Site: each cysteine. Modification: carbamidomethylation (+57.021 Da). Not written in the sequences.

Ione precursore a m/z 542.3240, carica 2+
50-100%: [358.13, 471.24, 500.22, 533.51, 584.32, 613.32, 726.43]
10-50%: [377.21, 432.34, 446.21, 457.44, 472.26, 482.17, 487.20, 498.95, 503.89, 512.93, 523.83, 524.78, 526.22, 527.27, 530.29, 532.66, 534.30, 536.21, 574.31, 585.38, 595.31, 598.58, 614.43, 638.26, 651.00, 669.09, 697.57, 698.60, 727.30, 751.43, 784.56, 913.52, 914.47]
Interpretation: AVESLLLPGGK - 0.99
Calculated mass: 1082.6336 Da
Precursor mass error: -0.1 ppm
Protein: Flavodoxin-like domain-containing protein (KP509_36G044100, A0A8T2QC15)
Residues: 617-627
Taxon: Ceratopteris richardii
Peak identities:
584.32	y6
533.51	parent-H2O(2+)
358.13	y4
471.24	y5
613.32	b6
500.22	b5
726.43	b7
585.38	y6 M+1
913.52	y9
472.26	y5 M+1
784.56	y8
457.44	y9(2+)
727.30	b7 M+1
914.47	y9 M+1
614.43	b6 M+1
697.57	y7
595.31	b6-H2O

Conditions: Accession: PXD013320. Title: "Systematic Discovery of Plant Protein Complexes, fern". Source species: Ceratopteris richardii. The sample: run type: fraction series; material: frond extract; extract: native extract, size exclusion chromatography. Peptides were produced with trypsin as the protease. What were the spectra measured on? Orbitrap Fusion. Fragment masses are of low resolution, good to about 0.5 m/z.